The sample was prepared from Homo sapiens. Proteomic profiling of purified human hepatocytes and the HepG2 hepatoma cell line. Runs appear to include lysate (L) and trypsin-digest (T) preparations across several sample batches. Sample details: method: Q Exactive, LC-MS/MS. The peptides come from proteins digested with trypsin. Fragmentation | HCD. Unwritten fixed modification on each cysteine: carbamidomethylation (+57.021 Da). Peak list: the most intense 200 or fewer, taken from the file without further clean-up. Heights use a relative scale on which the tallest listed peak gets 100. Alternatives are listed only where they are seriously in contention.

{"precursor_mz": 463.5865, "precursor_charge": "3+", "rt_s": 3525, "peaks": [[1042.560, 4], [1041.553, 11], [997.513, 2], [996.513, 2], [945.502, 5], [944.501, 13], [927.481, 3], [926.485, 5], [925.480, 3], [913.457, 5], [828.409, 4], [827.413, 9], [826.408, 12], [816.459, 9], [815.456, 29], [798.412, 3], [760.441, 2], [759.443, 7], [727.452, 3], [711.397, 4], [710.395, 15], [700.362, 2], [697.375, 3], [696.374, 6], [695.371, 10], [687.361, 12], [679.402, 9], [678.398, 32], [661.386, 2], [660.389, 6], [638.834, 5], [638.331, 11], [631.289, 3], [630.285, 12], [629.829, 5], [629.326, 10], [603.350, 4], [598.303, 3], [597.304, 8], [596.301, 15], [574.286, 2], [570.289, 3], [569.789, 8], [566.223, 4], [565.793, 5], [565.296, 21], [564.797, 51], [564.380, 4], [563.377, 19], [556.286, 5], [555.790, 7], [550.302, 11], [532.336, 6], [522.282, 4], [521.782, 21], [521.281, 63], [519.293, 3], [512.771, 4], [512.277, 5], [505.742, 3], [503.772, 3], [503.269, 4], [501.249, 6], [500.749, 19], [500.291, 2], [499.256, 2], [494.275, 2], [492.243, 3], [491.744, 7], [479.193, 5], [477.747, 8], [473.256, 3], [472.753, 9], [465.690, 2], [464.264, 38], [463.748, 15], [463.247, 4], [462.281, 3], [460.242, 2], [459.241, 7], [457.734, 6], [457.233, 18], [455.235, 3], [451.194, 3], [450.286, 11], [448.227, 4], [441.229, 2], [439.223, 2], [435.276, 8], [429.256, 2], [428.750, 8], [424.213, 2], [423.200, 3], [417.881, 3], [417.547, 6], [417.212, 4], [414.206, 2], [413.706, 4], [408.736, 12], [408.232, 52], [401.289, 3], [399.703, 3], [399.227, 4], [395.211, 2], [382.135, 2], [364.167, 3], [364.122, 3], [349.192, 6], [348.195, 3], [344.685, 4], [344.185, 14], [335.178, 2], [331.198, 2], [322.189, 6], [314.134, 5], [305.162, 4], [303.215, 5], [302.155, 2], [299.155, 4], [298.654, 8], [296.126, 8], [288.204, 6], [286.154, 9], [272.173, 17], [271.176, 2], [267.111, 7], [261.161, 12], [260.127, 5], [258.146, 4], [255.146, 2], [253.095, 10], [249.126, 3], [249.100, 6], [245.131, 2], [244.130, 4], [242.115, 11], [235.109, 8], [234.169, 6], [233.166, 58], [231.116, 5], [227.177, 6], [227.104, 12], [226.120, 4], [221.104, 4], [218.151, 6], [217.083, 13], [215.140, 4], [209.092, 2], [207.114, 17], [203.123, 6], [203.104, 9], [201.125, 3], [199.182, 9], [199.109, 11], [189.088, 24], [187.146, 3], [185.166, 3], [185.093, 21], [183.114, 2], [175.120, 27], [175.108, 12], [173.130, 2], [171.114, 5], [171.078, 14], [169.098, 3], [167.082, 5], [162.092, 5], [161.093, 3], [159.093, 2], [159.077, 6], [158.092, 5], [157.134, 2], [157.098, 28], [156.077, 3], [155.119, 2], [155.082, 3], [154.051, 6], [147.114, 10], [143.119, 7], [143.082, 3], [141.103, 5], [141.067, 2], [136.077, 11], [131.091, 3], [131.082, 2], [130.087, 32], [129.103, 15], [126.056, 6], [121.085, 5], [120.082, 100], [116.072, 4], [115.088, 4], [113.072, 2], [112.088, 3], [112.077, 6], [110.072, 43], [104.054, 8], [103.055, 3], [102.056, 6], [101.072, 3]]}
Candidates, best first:
1. IFSPEHDIFRK [0.99]
Molecular formula: C65H97N17O17
Monoisotopic mass: 1387.7248 Da
Precursor mass error: +9.2 ppm
Explained intensity: 52%
Precursor neutral mass: 1387.738 Da
Residues the ladder does not order: D7-I8
Peak assignments: E immonium 102.056, H immonium 110.072, R-NH3 immonium 112.088, F immonium 120.082, F immonium iso1 121.085, y1-H2O 129.103, y1-NH3 130.087, y1-NH3 iso1 131.091, y1 147.114, SP-CO internal 157.098, SP-H2O internal 167.082, SP internal 185.093, PE-CO internal 199.109, FS-CO internal 207.114, PE-H2O internal 209.092, PE internal 227.104, a2 233.166, a2 iso1 234.169, FS internal 235.109, EH-H2O internal 249.100, HD internal 253.095, b2 261.161, EH internal 267.111, SPE-H2O internal 296.126, y2 303.215, SPE internal 314.134, b3 348.195, PEH internal 364.167, EHD internal 382.135, y6-H2O^2+ 399.227, y6^2+ 408.232, y6^2+ iso1 408.736, y3 450.286, SPEH internal 451.194, y7^2+ 472.753, y7^2+ iso1 473.256, PEHD internal 479.193, y8-H2O^2+ 512.277, y8-NH3^2+ 512.771, y8^2+ 521.281, y8^2+ iso1 521.782, y8^2+ iso2 522.282, y9-H2O^2+ 555.790, y9^2+ 564.797, y9^2+ iso1 565.296, y9^2+ iso2 565.793, b5 574.286, y10-H2O^2+ 629.326, y10-H2O^2+ iso1 629.829, y10^2+ 638.331, y10^2+ iso1 638.834, y5-H2O 660.389, y5 678.398, y5 iso1 679.402, y6 815.456, y6 iso1 816.459, y7-H2O 926.485, y7-H2O iso1 927.481, y7 944.501, y7 iso1 945.502, y8 1041.553, y8 iso1 1042.560